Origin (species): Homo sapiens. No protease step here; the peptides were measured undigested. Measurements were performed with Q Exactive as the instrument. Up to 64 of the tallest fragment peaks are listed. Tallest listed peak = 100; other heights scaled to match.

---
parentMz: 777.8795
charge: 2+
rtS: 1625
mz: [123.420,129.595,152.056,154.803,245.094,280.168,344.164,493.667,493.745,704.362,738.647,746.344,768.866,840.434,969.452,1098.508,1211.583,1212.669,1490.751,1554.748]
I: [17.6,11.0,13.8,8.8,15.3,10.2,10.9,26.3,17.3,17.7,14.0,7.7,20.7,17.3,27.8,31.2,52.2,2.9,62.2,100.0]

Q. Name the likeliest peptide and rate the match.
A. M(ox)PVLEEKERSASY
Assignment confidence: firm, 99%
Other candidates: none

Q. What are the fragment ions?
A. 245.094 is b2, 280.168 is b3-CH4SO, 344.164 is b3, 704.362 is y12++, 768.866 is prec-H2O++, 840.434 is y7, 969.452 is y8, 1098.508 is y9, 1211.583 is y10, 1554.748 is prec

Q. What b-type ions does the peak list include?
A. b2 and b3.

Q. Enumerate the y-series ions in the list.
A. y7, y8, y9, y10 and y12.